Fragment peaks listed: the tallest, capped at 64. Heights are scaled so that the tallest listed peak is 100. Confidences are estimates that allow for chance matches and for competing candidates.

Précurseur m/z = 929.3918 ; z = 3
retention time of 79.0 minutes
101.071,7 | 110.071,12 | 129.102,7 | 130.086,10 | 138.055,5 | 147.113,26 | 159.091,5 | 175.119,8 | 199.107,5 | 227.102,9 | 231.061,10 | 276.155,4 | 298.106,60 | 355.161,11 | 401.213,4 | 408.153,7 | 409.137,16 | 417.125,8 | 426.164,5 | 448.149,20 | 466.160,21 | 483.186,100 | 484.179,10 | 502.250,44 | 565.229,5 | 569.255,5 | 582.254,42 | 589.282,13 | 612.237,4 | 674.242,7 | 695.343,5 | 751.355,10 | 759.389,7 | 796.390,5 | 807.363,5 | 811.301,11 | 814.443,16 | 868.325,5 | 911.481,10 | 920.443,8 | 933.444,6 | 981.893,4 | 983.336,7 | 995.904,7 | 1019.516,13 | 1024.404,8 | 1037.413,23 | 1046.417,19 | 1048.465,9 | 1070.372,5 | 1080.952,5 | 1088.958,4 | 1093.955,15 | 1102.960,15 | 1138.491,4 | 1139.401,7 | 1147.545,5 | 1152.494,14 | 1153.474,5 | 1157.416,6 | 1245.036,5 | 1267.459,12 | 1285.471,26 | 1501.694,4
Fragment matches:
y1 +K 147.113
y2 +C(triox) 298.106
y3 +Q 426.164
y4 +G 483.186
y5 +V 582.254
y6 +L 695.343
y7 +T 796.390
y8 +H 933.444
y9 +D 1048.465
y10 +V 1147.545
y13 +PEQ 1501.694
y13++ 751.355
b2 +DD 231.061
b4 +AD 417.125
b6 +WA 674.242
b7 +H 811.301
b8 +G 868.325
b10 +DS 1070.372
b11 +S 1157.416
b12 +Q 1285.471
b18++ 995.904
b19++ +T 1046.417
b20++ +L 1102.960
b21++ +V 1152.494
b23++ +GQ 1245.036
y1-H2O 129.102
y1-NH3 130.086
y3-H2O 408.153
y3-NH3 409.137
y4-NH3 466.160
y5-NH3 565.229
b11-H2O 1139.401
b12-H2O 1267.459
b19-H2O++ 1037.413
b20-H2O++ 1093.955
internal PE-CO 199.107
internal PE 227.102
internal QPE 355.161
internal PEQVD 569.255
Imm-Q 101.071
Imm-H 110.071
Imm-W 159.091
Leading candidate: DDADWAHGDSSQPEQVDHTLVGQC(triox)K, 85%
Mods: trioxidation on C24
Theoretical neutral mass: 2785.1522 Da
Neutral mass: 2785.154 Da

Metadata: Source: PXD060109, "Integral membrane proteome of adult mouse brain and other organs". Organism of origin: Mus musculus. Sample details: genotype: wild type; material: kidney; extract: integral membrane fraction (carbonate-extracted); time: adult. The sample was digested using trypsin.